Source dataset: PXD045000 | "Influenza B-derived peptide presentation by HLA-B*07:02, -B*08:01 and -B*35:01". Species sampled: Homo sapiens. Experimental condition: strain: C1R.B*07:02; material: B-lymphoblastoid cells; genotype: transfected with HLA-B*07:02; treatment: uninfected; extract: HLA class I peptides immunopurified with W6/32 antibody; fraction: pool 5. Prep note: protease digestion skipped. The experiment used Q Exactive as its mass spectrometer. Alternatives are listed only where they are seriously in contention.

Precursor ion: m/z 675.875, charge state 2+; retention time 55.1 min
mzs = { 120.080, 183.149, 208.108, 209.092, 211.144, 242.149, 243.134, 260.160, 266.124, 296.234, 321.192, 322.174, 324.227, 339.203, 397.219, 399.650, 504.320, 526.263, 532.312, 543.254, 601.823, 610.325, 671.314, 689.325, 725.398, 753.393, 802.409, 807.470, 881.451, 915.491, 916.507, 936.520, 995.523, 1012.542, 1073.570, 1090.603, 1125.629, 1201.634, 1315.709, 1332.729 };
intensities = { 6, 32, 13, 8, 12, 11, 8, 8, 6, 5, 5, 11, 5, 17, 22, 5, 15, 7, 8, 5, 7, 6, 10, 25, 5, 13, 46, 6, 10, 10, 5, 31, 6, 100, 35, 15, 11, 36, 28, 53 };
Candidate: QPIPILYEHQL [99%]
Modified residues: none
Theoretical neutral mass: 1349.7343 Da
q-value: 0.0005
Protein match: Protein PRRC2C (PRRC2C, Q9Y520)
Observed mass: 1349.735 Da
Labelled peaks: 183.149 [int. PI-CO]; 208.108 [b2-H2O]; 209.092 [b2-NH3]; 211.144 [int. PI]; 242.149 [y2-H2O]; 243.134 [y2-NH3]; 260.160 [y2]; 266.124 [int. HQ]; 321.192 [b3-H2O]; 322.174 [b3-NH3]; 324.227 [int. IPI]; 339.203 [b3]; 397.219 [y3]; 526.263 [y4]; 532.312 [b5-NH3]; 543.254 [int. LYEH]; 610.325 [b10^2+]; 671.314 [y5-H2O]; 689.325 [y5]; 753.393 [int. PILYEH]; 802.409 [y6]; 807.470 [b7-H2O]; 915.491 [y7]; 936.520 [b8-H2O]; 995.523 [y8-NH3]; 1012.542 [y8]; 1073.570 [b9-H2O]; 1125.629 [y9]; 1201.634 [b10-H2O]